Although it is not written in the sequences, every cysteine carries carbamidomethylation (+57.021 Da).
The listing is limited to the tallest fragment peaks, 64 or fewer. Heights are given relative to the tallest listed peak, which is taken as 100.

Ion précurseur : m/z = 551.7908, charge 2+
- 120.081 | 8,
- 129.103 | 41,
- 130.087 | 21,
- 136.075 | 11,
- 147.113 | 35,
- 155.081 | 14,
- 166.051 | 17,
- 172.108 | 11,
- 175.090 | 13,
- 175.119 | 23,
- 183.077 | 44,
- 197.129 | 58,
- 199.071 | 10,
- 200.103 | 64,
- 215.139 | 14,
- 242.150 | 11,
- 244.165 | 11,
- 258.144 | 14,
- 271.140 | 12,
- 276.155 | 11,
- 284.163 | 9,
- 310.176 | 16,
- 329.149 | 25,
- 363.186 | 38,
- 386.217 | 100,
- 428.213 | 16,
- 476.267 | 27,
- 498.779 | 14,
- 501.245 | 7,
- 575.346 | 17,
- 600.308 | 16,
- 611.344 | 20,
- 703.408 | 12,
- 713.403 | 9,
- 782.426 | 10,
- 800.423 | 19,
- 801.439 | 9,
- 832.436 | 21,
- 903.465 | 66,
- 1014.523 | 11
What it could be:
  AQAEQVLSEK, high, 99%
PTMs: none
Molecular formula: C46H79N13O18
Observed mass: 1101.567 Da
Residues whose order the peaks leave open: A1-Q2
Fragment assignments:
- 120.081 | 8 = none,
- 129.103 | 41 = y1-H2O,
- 130.087 | 21 = y1-NH3,
- 136.075 | 11 = none,
- 147.113 | 35 = y1,
- 155.081 | 14 = none,
- 166.051 | 17 = none,
- 172.108 | 11 = a2,
- 175.090 | 13 = none,
- 175.119 | 23 = none,
- 183.077 | 44 = b2-NH3,
- 197.129 | 58 = none,
- 199.071 | 10 = none,
- 200.103 | 64 = b2,
- 215.139 | 14 = none,
- 242.150 | 11 = none,
- 244.165 | 11 = none,
- 258.144 | 14 = y2-H2O,
- 271.140 | 12 = b3,
- 276.155 | 11 = y2,
- 284.163 | 9 = none,
- 310.176 | 16 = none,
- 329.149 | 25 = none,
- 363.186 | 38 = y3,
- 386.217 | 100 = none,
- 428.213 | 16 = internal AEQV,
- 476.267 | 27 = y4,
- 498.779 | 14 = none,
- 501.245 | 7 = none,
- 575.346 | 17 = y5,
- 600.308 | 16 = none,
- 611.344 | 20 = none,
- 703.408 | 12 = y6,
- 713.403 | 9 = none,
- 782.426 | 10 = none,
- 800.423 | 19 = none,
- 801.439 | 9 = none,
- 832.436 | 21 = y7,
- 903.465 | 66 = y8,
- 1014.523 | 11 = y9-NH3

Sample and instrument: organism=Rattus norvegicus. The digesting enzyme was trypsin. Note that the instrument was Q Exactive.